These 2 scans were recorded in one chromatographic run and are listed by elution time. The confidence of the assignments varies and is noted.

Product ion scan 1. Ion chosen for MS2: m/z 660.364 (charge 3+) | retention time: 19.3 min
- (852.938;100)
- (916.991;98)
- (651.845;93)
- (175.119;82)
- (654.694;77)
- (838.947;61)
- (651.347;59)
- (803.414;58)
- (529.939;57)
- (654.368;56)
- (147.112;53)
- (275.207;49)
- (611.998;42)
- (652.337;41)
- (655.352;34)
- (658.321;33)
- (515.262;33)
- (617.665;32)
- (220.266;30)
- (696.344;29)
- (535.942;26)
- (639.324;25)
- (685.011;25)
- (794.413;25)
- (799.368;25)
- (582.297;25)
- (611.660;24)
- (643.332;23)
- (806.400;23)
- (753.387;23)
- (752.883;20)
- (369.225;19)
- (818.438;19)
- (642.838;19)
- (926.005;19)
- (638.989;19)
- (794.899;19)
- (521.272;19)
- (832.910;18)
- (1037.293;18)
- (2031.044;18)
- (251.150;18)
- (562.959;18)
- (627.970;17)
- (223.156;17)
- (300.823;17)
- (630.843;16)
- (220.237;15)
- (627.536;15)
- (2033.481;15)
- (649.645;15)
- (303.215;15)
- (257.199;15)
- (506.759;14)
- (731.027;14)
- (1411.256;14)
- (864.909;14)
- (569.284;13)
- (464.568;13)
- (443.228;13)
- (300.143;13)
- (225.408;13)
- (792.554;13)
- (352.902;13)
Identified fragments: 147.112 y1, 275.207 y2, 658.321 b6, 515.262 b9(2+), 696.344 b13(2+), 752.883 b14(2+), 803.414 b15(2+), 852.938 b16(2+), 916.991 b17(2+), 257.199 y2-H2O, 794.413 b15-H2O(2+), 794.899 b15-NH3(2+), 654.368 precursor-H2O(3+), 654.694 precursor-NH3(3+), 753.387 b14(2+) isotope
Best hit: AVSREDSQRPGAHLTVKK
Assignment confidence: 0.85
Alternatives: none close
Modified residues: none
Backbone bonds with an ion: 7 of 17

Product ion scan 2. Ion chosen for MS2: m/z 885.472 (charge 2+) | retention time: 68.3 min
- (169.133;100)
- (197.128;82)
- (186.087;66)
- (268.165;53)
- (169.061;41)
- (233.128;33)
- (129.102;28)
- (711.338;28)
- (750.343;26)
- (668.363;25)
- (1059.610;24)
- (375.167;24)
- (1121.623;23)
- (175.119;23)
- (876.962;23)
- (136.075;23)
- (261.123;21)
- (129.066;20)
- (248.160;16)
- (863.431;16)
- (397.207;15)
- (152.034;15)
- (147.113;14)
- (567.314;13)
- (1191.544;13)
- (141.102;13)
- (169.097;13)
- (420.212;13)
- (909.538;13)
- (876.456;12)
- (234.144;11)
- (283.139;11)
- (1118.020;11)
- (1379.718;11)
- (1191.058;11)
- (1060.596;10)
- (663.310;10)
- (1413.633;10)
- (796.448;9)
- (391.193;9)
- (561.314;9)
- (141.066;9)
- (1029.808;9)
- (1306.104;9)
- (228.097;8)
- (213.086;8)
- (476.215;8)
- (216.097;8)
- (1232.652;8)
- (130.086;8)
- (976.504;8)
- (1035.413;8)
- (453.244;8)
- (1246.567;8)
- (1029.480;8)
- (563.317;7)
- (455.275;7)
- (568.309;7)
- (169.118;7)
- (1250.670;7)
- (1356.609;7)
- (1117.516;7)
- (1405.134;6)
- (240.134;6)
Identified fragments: 175.119 y1, 391.193 y3, 1059.610 y9, 711.338 b7, 453.244 b9-H2O(2+), 876.456 precursor-H2O(2+), 876.962 precursor-NH3(2+)
Best hit: GPVREGDVLTLLESER
Assignment confidence: 0.60
Alternatives: none close
Apparently also in the isolation window: GQPVAPYNTTQFLMDDHDQEEPDLKTGLYSK, 4+, precursor 885.17. Ions: 147.113 y1, 186.087 b2, 234.144 y2, 283.139 b3, 397.207 y3, 567.314 y5, 668.363 y6, 909.538 y8, 1121.623 y10, 1250.670 y11

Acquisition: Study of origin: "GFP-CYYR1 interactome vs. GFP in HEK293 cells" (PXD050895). Species: Homo sapiens. The study asks which proteins interact with the previously uncharacterised protein CYYR1. HEK293 cells were transfected with GFP-CYYR1 or GFP alone, and lysates were purified on GFP-Trap resin and compared by label-free quantitative proteomics, with five biological replicates per condition. Experimental condition: strain: HEK293; material: cell lysate; extract: GFP-Trap affinity pull-down. Digest: trypsin. Spectra from Q Exactive HF-X, fragmentation method HCD.